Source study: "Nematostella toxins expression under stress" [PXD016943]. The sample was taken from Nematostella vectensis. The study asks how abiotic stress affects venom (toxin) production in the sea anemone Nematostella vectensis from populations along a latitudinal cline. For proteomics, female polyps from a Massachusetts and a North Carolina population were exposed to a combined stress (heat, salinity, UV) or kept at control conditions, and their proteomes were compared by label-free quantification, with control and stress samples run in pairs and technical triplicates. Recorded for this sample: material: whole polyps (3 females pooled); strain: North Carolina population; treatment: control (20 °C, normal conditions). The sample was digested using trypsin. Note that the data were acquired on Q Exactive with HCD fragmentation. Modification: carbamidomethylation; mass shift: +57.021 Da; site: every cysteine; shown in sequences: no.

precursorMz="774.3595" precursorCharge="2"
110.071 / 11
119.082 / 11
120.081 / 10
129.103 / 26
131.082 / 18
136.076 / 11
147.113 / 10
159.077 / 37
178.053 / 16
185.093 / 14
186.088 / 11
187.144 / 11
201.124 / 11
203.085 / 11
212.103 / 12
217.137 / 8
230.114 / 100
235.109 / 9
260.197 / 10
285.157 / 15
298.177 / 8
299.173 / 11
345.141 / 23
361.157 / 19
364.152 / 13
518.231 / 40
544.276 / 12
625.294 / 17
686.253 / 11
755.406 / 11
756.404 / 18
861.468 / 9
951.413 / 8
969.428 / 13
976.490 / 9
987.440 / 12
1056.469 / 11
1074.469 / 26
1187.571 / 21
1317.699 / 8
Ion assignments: 544.276 (y5) | 987.440 (y9) | 1074.469 (y10 +S) | 1187.571 (y11 +L) | 159.077 (b2 +SA) | 230.114 (b3 +A) | 361.157 (b4 +M) | 201.124 (y2-H2O) | 969.428 (y9-H2O) | 1056.469 (y10-H2O) | 212.103 (b3-H2O) | 131.082 (a2) | 186.088 (NA internal) | 203.085 (AM internal) | 110.071 (Imm-H)
Peptide: SAAMLSNAEEHTSLS - 0.90
Mods: none
Formula: C62H102N18O26S
Theoretical neutral mass: 1546.6933 Da
Mass error: +7.2 ppm
Matched intensity: 49%
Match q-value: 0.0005
Protein: Sorting nexin-2 (NEMVEDRAFT_v1g134716, A7SW17)
Observed mass: 1546.704 Da
Specificity: one end was not made by the enzyme
Order not shown by the fragments: S1-A2, N7-E10, H11-S15